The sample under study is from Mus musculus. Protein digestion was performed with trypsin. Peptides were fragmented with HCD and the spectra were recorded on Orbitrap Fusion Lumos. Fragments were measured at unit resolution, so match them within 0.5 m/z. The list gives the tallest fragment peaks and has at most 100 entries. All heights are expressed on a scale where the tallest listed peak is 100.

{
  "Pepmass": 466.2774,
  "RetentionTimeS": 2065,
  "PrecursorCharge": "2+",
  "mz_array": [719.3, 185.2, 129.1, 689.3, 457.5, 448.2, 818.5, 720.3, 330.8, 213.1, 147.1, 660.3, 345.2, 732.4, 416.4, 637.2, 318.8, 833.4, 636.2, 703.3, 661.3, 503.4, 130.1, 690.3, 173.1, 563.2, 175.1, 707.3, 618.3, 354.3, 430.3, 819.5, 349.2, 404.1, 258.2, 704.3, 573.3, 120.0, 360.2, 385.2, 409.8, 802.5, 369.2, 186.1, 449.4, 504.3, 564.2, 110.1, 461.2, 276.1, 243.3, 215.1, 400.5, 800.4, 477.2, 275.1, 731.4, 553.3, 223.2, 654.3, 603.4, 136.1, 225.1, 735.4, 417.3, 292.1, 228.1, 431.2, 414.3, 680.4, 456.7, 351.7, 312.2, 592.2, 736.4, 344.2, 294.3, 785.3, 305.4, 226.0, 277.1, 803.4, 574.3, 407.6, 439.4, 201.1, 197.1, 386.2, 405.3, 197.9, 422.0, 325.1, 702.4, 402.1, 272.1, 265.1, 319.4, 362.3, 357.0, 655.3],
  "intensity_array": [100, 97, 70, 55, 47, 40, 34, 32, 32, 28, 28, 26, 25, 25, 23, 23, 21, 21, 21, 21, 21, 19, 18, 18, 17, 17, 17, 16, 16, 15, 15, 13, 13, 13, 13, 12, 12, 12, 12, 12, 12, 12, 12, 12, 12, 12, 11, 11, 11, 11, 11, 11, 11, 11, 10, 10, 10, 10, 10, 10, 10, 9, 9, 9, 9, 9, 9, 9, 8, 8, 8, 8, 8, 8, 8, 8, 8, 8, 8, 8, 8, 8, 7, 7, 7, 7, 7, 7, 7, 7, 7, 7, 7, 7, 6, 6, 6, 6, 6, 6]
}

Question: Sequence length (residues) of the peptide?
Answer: 8 residues.

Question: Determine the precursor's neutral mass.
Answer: Computed: 930.540 Da. Method: (m/z − 1.00728) × 2.

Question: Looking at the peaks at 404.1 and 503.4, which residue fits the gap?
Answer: Taking the difference yields 99.3, in agreement with valine (V), residue mass 99.1.

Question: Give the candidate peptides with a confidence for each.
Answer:
  LVTDVKEK - very high, 99%

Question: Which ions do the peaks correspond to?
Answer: {"129.1": "y1-H2O", "147.1": "y1", "185.2": "a2", "213.1": "b2", "258.2": "y2-H2O", "276.1": "y2", "360.2": "y6^2", "404.1": "y3", "409.8": "y7^2", "457.5": "prec-H2O^2", "503.4": "y4", "618.3": "y5", "702.4": "y6-NH3", "719.3": "y6", "720.3": "y6 iso1", "785.3": "b7", "818.5": "y7", "819.5": "y7 iso1"}